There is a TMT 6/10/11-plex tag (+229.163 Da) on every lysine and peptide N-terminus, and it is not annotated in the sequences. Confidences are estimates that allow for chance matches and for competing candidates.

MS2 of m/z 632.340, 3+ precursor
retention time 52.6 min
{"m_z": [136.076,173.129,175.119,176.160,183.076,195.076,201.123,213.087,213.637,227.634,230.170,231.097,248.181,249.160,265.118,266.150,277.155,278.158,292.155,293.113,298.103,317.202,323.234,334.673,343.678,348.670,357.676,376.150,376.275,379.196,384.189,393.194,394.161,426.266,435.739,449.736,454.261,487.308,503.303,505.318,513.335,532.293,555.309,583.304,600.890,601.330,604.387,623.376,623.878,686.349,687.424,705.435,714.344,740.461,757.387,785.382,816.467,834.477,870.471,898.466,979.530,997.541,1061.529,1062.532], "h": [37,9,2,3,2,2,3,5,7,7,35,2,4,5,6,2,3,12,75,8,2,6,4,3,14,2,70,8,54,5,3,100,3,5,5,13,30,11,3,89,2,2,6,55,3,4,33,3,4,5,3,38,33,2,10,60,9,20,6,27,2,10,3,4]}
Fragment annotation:
376.275	y_1
505.318	y_2
604.387	y_3
705.435	y_4
834.477	y_5
997.541	y_6
317.202	b_1
454.261	b_2
227.634	b_2^2+
583.304	b_3
292.155	b_3^2+
714.344	b_4
357.676	b_4^2+
785.382	b_5
393.194	b_5^2+
898.466	b_6
449.736	b_6^2+
1061.529	b_7
487.308	y_2-H2O
687.424	y_4-H2O
816.467	y_5-H2O
979.530	y_6-H2O
348.670	b_4-H2O^2+
384.189	b_5-H2O^2+
426.266	a_2
555.309	a_3
686.349	a_4
757.387	a_5
870.471	a_6
173.129	int. TV-CO
201.123	int. TV
213.087	int. ET-H2O
231.097	int. ET
249.160	int. LY-CO
265.118	int. YE-CO
277.155	int. LY
293.113	int. YE
376.150	int. YET-H2O
394.161	int. YET
136.076	imm. Y
230.170	tag ion
1062.532	b_7 isotope
Possible identities: {"SHEMALYETVEK": "99%"}
Mods: only the fixed ones | Molecular formula: C78[13C]8H137N17[15N]2O26S | Monoisotopic mass: 1893.9912 Da | Share of listed intensity explained: 91% | Cleavages seen: 11 of 11 | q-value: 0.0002 | Measured neutral mass: 1893.998 Da | Order taken from the database: none

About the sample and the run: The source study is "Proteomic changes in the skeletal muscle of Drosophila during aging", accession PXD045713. Derived from Drosophila melanogaster. Sample details: run type: fraction series; strain: w1118; material: thorax (skeletal muscle), male; mixed conditions: age 1 week and 8 weeks; fraction: 9. Protein digestion was performed with trypsin. Peptides were fragmented with HCD and the spectra were recorded on Orbitrap Fusion.